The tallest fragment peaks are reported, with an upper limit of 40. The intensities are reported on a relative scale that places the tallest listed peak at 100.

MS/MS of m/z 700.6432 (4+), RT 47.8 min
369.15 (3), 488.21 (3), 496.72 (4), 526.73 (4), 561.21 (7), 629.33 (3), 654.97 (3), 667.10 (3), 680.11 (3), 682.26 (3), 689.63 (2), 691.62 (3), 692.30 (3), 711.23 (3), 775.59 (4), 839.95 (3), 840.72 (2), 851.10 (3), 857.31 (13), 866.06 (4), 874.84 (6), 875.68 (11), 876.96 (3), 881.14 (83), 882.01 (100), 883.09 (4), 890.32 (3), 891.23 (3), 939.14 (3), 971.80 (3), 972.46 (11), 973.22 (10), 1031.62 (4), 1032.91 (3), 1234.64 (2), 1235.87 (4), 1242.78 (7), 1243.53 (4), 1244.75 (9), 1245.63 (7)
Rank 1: (tmtpro)-K(tmtpro)WEQQLQEEQEQK(tmtpro)R 90%
Mods: a TMTpro tag on the N-terminus, a TMTpro tag on K1 and a TMTpro tag on K13; Formula: C104[13C]21H202N28[15N]6O37; Share of listed intensity explained: 4%; Cleavages seen: 4 of 13; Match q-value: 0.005; Source protein: LIM domain only protein 7 (LMO7, Q8WWI1); Residues: 1349-1362
Fragment matches:
ion	m/z
b7²⁺	775.59
b8²⁺	839.95
y12²⁺	939.14
b5²⁺	654.97

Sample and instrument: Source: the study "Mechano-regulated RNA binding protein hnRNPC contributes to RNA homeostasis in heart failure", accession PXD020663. Sample source (organism): Homo sapiens. The study asks how extracellular matrix remodelling in heart failure changes the RNA-binding protein hnRNPC, its localisation to the sarcomeric Z-disk, and alternative splicing. The proteomics part uses hnRNPC immunoprecipitation and TMT-labelled quantitative proteomics. Digested with trypsin. These are CID spectra acquired on Orbitrap Fusion Lumos. Fragment m/z values are accurate only to about 0.5.